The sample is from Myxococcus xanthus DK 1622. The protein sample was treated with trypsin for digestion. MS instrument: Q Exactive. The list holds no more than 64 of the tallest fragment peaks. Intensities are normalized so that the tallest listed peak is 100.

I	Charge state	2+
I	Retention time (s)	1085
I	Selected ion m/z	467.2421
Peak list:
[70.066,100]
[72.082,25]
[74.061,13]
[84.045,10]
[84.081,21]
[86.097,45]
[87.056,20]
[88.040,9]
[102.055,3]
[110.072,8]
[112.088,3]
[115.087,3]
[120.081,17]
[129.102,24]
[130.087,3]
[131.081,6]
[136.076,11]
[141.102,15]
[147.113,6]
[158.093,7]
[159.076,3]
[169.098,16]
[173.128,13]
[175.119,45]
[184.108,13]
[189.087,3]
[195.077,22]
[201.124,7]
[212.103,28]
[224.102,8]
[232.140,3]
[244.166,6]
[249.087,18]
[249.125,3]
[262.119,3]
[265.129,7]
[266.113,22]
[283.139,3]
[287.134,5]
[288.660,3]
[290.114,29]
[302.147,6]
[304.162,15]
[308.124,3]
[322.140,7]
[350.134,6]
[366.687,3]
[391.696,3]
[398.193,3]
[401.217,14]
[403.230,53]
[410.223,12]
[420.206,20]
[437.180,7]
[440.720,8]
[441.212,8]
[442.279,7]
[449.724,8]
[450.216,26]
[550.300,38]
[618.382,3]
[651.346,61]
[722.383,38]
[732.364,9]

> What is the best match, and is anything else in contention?
NPATFVER, almost certain

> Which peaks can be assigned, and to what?
m/z 175.119: y1
m/z 304.162: y2
m/z 403.230: y3
m/z 550.300: y4
m/z 651.346: y5
m/z 722.383: y6
m/z 410.223: y7^2
m/z 212.103: b2
m/z 283.139: b3
m/z 158.093: y1-NH3
m/z 287.134: y2-NH3
m/z 401.217: y7-H2O^2
m/z 195.077: b2-NH3
m/z 265.129: b3-H2O
m/z 266.113: b3-NH3
m/z 87.056: a1
m/z 184.108: a2
m/z 141.102: int. PA-CO
m/z 169.098: int. PA
m/z 249.125: int. TF
m/z 70.066: immonium P
m/z 72.082: immonium V
m/z 74.061: immonium T
m/z 84.045: immonium E-H2O
m/z 102.055: immonium E
m/z 112.088: immonium R-NH3
m/z 120.081: immonium F

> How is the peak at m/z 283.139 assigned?
It is b3 at m/z 283.139: the first 3 residues (NPA), charge 1+.

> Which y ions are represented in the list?
y1, y2, y3, y4, y5, y6 and y7.

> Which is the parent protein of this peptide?
Serine/threonine protein kinase (MXAN_7371, Q1CVU5), residues 66 to 73.

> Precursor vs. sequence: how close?
Error in ppm: -2.1 (calculated m/z 467.2431).